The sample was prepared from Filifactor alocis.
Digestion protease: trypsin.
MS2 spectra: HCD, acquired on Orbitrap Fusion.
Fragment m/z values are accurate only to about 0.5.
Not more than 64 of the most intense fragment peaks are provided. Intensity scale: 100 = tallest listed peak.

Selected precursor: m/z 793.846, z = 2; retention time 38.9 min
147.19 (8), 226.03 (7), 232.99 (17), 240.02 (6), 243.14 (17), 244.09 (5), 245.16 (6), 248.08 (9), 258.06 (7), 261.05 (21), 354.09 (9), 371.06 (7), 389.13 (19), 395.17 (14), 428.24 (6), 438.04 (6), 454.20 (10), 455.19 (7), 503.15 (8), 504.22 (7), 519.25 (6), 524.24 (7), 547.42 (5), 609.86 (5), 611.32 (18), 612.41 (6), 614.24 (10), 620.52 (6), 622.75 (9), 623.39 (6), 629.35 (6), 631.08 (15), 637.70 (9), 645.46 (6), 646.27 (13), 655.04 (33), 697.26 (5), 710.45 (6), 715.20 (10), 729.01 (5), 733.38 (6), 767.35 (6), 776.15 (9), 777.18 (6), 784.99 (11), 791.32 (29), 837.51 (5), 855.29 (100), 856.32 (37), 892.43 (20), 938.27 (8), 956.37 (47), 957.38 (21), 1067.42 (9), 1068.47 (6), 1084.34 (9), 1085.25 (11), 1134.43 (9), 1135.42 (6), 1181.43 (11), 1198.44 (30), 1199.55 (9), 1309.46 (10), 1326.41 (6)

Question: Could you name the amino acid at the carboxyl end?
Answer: Lysine, K.

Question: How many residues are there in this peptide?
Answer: Peptide length = 13 residues.

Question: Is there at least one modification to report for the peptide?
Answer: Yes - oxidation on M8.

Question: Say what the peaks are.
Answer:
| m/z | ion |
|---|---|
| 147.19 | y1 |
| 248.08 | y2 |
| 395.17 | y3 |
| 524.24 | y4 |
| 611.32 | y5 |
| 855.29 | y7 |
| 428.24 | y7(2+) |
| 956.37 | y8 |
| 1084.34 | y9 |
| 1198.44 | y10 |
| 1326.41 | y11 |
| 261.05 | b2 |
| 389.13 | b3 |
| 503.15 | b4 |
| 631.08 | b5 |
| 1067.42 | y9-NH3 |
| 1181.43 | y10-NH3 |
| 1309.46 | y11-NH3 |
| 243.14 | b2-H2O |
| 371.06 | b3-H2O |
| 614.24 | b5-NH3 |
| 715.20 | b6-NH3 |
| 232.99 | a2 |
| 784.99 | parent-H2O(2+) |
| 612.41 | y5 13C |
| 856.32 | y7 13C |
| 957.38 | y8 13C |
| 1068.47 | y9-NH3 13C |
| 1199.55 | y10 13C |

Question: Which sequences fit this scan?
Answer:
  MEQNQTPM[Oxidation]SEFTK (98%)

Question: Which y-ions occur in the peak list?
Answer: y1, y2, y3, y4, y5, y7, y8, y9, y10 and y11.